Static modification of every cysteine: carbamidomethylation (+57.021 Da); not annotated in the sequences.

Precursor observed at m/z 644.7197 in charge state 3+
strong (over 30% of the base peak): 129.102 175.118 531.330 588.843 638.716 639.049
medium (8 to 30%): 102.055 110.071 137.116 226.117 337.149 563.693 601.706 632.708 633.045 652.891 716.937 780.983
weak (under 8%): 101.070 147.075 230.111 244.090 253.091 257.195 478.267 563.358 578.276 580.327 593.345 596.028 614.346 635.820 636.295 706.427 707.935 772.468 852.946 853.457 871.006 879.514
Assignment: ENKKKKN(+0.98)NIKLYVRR
Confidence: probable, 95%
Alternatives: none found
Modified residues: deamidation on N7
Theoretical neutral mass: 1931.1429 Da
Share of listed intensity explained: 64%
Backbone bonds with an ion: 10 of 14
Neutral mass: 1931.137 Da
Labelled peaks: a1 102.06, y1 175.12, b2 244.09, int. KK 257.20, y8++ 531.33, y13+++ 563.69, y9-NH3++ 580.33, y9++ 588.84, y4 593.35, y14+++ 601.71, precursor-H2O+++ 638.72, precursor-NH3+++ 639.05, y10++ 652.89, y5 706.43, y11++ 716.94, y12-NH3++ 772.47, y12++ 780.98, b14-NH3++ 871.01, b14++ 879.51

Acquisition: Sample organism: Homo sapiens. Conditions of this sample: material: cell lysate; method: SILAC, Q Exactive; silac pair: MCF-10A vs MCF-7. Precursor fragmentation: HCD.